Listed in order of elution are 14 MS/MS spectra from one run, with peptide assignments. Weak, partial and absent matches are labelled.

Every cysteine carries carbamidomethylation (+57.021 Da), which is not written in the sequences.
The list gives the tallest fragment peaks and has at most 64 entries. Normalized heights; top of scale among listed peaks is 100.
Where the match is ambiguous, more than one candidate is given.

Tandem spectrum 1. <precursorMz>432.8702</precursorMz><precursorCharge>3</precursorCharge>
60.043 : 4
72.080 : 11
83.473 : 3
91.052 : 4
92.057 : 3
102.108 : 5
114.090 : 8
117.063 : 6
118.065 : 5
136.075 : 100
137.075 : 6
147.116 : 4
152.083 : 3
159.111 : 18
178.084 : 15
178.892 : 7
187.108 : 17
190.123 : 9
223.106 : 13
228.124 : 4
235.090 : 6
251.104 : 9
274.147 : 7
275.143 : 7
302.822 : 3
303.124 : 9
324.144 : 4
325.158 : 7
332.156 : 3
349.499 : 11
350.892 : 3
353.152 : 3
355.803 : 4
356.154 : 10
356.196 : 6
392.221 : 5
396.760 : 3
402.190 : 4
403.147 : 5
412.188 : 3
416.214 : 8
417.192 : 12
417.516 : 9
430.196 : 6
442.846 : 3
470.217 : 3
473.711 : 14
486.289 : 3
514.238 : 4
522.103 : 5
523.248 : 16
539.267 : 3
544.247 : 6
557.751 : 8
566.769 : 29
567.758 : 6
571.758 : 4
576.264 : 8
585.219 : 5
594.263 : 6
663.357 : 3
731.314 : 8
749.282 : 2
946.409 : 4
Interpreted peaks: none made
First choice: no peptide assigned

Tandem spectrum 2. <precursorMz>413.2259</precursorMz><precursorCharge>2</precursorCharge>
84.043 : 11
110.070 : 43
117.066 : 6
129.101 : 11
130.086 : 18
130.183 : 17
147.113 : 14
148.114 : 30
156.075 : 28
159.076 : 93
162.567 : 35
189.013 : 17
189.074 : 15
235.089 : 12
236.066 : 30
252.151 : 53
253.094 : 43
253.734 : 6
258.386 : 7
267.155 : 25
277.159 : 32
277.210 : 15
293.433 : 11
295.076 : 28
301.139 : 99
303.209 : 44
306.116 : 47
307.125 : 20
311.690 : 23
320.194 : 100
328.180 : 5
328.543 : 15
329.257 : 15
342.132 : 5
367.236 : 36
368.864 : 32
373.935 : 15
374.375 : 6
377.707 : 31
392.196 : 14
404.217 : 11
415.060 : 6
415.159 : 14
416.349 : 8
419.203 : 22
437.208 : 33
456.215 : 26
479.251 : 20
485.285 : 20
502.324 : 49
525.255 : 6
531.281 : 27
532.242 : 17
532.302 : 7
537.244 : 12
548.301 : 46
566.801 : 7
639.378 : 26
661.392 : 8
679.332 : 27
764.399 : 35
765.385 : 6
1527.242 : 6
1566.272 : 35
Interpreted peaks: 147.113 is y1; 502.324 is y4; 639.378 is y5; 320.194 is y5²⁺; 377.707 is y6²⁺; 437.208 is b4; 679.332 is b6; 129.101 is y1-H2O; 130.086 is y1-NH3; 306.116 is b3-H2O; 419.203 is b4-H2O; 159.076 is a2; 404.217 is parent-H2O²⁺; 110.070 is immonium H
First choice: ADHLLEK
Estimated confidence: favoured, 80%
Other candidates: other (outside chance, 20%)

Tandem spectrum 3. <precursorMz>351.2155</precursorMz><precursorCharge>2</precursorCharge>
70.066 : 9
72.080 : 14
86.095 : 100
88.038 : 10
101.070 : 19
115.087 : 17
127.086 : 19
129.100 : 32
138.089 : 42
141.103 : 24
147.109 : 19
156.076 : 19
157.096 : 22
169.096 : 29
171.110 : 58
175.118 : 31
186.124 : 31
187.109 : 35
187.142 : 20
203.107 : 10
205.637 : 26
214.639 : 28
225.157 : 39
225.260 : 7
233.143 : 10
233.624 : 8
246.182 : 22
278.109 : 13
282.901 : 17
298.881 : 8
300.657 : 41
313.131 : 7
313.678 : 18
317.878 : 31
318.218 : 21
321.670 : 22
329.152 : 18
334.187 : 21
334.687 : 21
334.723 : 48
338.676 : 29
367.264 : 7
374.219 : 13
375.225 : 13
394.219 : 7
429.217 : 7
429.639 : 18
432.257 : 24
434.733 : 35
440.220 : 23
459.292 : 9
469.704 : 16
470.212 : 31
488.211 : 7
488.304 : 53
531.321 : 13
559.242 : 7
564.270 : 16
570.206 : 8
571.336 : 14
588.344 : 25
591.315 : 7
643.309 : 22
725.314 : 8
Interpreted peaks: 175.118 is y1; 432.257 is y4; 531.321 is y5; 588.344 is y6; 171.110 is b2; 72.080 is immonium V; 86.095 is immonium L/I
First choice: IGVTVGR
Estimated confidence: uncertain, 50%
Other candidates: other (uncertain, 50%)

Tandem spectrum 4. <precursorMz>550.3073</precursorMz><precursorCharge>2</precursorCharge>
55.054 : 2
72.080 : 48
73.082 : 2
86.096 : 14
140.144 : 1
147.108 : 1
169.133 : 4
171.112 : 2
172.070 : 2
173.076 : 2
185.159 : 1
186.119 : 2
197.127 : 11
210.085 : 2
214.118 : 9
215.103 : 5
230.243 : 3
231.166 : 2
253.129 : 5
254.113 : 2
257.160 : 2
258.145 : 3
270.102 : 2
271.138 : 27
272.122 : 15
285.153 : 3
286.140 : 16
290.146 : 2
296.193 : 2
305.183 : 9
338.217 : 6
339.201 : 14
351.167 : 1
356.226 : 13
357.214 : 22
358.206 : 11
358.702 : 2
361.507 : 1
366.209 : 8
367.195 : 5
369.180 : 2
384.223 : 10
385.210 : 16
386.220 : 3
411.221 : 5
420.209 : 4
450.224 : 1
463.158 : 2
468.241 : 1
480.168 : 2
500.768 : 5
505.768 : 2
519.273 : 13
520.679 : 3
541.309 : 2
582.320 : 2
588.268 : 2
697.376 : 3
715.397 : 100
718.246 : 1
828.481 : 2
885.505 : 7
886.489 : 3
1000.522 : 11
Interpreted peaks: none made
First choice: no confident match
Some peaks fit a peptide that may have been co-isolated: VNGIPVVDGTK (2+, m/z 549.81): 214.118 is b2; 271.138 is b3; 305.183 is y3; 384.223 is b4; 420.209 is y4; 715.397 is y7; 828.481 is y8; 885.505 is y9

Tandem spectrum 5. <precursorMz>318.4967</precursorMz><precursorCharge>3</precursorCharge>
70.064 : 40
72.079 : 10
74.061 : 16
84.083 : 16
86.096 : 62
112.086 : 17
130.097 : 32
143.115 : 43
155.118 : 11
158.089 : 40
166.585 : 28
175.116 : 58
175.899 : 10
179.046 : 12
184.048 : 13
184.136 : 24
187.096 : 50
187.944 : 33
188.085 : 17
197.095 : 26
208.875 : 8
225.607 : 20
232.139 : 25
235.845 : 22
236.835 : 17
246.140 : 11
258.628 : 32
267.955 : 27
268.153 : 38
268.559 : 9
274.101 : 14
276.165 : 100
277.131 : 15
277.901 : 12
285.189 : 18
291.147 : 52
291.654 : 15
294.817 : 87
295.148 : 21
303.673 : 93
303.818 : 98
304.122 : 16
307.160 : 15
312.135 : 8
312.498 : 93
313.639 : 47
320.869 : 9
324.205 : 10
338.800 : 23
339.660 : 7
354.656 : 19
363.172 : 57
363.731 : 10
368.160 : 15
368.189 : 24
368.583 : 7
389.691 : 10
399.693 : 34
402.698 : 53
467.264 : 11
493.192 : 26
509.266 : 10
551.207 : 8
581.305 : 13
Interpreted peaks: none made
First choice: unassigned

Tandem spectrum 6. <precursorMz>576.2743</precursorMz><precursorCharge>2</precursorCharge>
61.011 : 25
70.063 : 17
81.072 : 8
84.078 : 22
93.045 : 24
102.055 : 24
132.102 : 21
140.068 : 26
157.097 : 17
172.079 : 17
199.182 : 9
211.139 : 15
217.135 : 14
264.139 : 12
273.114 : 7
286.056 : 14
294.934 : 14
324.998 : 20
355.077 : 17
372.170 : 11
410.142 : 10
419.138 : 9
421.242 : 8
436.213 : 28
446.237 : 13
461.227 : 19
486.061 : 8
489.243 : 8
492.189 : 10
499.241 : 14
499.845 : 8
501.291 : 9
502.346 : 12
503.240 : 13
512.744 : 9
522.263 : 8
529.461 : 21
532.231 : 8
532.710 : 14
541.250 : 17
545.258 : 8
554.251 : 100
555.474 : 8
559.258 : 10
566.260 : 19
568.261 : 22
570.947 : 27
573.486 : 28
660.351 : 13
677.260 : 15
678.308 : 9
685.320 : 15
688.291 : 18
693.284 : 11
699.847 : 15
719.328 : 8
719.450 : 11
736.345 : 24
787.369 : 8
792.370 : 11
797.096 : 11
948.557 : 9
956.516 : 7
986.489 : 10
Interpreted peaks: none made
First choice: no reliable match

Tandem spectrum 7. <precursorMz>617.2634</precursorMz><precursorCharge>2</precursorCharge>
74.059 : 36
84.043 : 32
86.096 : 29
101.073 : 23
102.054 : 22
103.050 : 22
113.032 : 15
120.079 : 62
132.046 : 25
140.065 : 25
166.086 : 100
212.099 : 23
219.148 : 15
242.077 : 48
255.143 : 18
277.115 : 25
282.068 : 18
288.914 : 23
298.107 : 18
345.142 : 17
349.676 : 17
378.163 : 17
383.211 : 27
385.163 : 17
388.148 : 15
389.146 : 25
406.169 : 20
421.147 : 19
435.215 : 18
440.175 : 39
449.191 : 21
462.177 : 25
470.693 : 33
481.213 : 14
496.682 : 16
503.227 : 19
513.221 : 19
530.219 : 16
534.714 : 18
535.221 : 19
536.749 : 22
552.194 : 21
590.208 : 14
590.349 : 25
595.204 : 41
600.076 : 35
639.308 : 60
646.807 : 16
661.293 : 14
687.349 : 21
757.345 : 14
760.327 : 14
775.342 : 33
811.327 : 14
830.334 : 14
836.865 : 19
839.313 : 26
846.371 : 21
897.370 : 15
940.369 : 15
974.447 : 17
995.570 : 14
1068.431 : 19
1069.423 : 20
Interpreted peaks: none made
First choice: not identified

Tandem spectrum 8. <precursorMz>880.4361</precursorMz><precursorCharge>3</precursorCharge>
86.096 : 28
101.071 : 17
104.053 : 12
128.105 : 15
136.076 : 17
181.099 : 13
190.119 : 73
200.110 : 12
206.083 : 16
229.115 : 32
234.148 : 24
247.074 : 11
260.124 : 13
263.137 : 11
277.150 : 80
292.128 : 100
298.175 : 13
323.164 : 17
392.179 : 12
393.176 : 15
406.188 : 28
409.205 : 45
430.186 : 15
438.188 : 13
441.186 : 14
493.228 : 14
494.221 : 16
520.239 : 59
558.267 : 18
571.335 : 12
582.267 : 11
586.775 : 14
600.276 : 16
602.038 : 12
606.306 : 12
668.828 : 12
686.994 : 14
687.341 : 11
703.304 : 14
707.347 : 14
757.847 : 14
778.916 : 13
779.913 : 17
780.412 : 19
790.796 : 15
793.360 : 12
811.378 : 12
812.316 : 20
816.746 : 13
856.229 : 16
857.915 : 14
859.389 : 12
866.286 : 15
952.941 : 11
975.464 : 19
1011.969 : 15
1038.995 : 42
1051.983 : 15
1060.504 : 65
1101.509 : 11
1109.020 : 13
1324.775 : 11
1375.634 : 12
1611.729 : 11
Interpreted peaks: none made
First choice: no reliable match

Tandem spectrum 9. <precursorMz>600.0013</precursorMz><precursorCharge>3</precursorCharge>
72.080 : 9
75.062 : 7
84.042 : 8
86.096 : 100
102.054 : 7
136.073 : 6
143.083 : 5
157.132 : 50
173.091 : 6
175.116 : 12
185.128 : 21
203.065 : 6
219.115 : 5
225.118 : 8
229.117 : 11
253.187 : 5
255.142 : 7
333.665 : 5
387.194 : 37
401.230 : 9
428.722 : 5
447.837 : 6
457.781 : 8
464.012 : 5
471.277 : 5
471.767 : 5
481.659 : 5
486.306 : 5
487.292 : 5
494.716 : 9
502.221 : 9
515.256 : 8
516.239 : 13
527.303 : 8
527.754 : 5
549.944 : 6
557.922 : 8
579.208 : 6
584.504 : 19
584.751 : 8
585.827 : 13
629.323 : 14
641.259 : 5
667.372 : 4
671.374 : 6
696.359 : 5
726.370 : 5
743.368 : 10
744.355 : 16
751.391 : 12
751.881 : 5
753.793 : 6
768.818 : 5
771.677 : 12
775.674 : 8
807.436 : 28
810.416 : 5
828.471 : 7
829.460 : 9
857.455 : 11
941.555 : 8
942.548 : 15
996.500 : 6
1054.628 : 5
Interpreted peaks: none made
First choice: not identified

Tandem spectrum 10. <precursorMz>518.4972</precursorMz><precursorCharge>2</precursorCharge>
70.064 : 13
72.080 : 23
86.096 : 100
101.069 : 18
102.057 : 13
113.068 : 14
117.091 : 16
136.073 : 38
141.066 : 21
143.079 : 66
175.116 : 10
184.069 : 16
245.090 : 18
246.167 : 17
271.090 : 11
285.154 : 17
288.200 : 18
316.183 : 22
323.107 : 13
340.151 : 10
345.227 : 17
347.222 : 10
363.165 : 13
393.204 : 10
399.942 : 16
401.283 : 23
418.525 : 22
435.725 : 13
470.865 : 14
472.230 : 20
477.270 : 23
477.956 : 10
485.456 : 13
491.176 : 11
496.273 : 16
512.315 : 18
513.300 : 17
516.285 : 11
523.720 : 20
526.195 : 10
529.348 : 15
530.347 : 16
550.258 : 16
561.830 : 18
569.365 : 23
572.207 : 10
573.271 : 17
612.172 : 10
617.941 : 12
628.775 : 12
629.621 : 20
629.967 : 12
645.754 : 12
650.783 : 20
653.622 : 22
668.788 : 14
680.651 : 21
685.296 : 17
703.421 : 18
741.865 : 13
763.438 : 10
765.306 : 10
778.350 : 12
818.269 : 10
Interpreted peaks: none made
First choice: no reliable match

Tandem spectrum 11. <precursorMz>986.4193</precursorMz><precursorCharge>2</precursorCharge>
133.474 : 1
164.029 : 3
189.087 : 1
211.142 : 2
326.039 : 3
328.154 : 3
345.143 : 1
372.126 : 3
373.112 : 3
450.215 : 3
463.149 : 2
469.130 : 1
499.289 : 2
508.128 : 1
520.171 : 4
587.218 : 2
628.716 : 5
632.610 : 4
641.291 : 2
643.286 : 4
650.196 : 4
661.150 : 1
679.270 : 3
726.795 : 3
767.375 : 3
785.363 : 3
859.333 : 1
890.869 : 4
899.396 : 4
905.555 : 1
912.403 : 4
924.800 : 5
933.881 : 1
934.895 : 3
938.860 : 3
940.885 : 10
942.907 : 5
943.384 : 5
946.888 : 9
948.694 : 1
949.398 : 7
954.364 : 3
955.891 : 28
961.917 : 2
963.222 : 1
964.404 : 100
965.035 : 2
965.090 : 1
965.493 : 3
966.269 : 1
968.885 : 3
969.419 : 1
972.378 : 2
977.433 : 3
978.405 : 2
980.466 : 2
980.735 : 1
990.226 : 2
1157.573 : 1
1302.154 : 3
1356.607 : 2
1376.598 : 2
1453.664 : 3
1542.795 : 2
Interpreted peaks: none made
First choice: unassigned

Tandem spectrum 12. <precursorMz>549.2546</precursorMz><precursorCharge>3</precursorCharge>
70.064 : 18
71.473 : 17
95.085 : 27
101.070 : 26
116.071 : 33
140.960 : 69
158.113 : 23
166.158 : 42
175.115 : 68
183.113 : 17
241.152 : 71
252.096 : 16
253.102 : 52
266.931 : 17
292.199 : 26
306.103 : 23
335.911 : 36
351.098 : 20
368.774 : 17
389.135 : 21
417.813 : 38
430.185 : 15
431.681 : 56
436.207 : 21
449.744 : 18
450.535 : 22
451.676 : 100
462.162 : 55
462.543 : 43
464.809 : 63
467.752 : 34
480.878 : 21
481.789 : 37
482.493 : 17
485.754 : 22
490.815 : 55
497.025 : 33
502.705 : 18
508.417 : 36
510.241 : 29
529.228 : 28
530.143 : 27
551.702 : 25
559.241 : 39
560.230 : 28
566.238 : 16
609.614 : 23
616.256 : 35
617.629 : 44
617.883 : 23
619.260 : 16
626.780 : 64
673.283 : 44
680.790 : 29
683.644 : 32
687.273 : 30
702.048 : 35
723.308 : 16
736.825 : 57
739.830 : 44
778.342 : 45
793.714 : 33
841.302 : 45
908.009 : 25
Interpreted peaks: none made
First choice: unassigned

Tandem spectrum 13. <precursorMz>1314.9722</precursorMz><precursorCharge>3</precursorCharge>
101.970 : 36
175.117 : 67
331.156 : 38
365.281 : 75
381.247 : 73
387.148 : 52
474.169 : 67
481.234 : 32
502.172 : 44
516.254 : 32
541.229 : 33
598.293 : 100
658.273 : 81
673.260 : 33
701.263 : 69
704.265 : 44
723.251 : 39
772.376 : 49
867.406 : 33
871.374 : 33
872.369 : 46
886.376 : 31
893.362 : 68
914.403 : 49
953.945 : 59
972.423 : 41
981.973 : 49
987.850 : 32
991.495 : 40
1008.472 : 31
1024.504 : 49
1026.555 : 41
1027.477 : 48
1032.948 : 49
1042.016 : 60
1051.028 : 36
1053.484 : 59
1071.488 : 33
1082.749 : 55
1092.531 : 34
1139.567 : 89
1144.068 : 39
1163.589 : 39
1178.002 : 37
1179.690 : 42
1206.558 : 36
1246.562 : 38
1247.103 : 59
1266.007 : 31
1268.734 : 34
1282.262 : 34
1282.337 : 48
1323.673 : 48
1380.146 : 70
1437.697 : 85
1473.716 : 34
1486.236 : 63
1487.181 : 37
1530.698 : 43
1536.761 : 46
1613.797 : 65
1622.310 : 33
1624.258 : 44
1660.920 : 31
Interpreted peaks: none made
First choice: unidentified

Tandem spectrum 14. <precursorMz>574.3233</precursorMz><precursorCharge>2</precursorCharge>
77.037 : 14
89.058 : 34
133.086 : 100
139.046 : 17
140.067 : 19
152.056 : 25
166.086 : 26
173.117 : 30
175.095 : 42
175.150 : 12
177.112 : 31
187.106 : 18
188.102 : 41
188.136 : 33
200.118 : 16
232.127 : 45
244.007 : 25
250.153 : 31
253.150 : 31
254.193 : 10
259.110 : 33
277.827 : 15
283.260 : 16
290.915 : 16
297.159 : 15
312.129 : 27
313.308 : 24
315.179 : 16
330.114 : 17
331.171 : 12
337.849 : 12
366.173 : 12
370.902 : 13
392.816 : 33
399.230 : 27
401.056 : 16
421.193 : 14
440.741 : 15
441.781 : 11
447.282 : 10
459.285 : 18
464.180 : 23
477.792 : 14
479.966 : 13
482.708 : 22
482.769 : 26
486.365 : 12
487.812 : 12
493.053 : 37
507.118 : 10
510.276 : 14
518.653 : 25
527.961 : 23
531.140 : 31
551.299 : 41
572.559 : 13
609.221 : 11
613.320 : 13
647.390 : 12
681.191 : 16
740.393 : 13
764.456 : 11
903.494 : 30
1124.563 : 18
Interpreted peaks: none made
First choice: none found

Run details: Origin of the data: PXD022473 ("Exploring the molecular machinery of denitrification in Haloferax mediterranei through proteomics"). The sample was prepared from Haloferax mediterranei ATCC 33500. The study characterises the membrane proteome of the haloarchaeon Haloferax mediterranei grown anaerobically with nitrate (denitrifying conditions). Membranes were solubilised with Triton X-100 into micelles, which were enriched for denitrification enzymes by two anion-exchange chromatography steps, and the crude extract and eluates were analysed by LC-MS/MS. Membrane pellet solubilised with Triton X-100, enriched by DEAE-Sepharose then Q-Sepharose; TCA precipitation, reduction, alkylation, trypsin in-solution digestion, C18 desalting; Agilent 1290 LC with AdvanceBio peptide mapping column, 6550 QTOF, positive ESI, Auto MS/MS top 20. Experimental condition: strain: R-4 (ATCC 33500); material: membrane fraction (detergent micelles); genotype: wild type; treatment: anaerobic with 50 mM nitrate (denitrifying); time: 6 days anaerobic incubation; medium: 20% salt water with 0.5% yeast extract; extract: Triton X-100 solubilised membrane proteins; method: reversed-phase peptide LC, positive ESI QTOF, Auto MS/MS. The peptides come from proteins digested with trypsin. The experiment used CID for fragmentation.